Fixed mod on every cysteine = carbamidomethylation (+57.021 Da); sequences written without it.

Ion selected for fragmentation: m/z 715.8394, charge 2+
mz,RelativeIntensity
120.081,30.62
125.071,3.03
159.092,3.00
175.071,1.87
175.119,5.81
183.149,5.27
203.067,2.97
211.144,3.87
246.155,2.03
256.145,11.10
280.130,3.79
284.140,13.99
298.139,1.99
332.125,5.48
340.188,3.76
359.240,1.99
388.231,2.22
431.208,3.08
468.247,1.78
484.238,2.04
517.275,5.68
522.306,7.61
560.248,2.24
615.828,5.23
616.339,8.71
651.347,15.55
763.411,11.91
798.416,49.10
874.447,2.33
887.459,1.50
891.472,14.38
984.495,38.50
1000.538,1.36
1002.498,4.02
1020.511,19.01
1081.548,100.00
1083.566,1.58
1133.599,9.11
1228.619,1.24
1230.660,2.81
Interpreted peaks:
175.119 → y1
246.155 → y2
359.240 → y3
522.306 → y4
651.347 → y5
798.416 → y6
984.495 → y7
1081.548 → y8
1228.619 → y9
203.067 → b2
484.238 → y7-NH3²⁺
332.125 → b3-H2O
175.071 → a2
256.145 → internal PW-CO
284.140 → internal PW
431.208 → internal FPW
560.248 → internal PWFE
120.081 → immonium F
159.092 → immonium W
Possible identities:
1) DSFPWFEYLAR (confidence 99%)
Modifications: none; Formula: C70H91N15O18; Theoretical neutral mass: 1429.6667 Da; Matched intensity: 72%; Backbone bonds with an ion: 9 of 10; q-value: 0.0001; Protein's organism: Trichoplusia ni; Measured neutral mass: 1429.664 Da

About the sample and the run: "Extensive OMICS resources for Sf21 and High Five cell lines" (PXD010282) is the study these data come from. The study covers Spodoptera frugiperda and Trichoplusia ni. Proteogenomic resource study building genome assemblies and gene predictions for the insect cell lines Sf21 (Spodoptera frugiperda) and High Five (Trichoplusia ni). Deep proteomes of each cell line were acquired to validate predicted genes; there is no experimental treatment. Recorded for this sample: strain: High Five; material: cells; extract: tryptic peptides, high pH reversed-phase prefractionated; method: MaxQuant Andromeda peak list, HCD FTMS. Digestion protease: trypsin. Processing: isotope clusters collapsed and converted to charge 1; other peaks left as measured.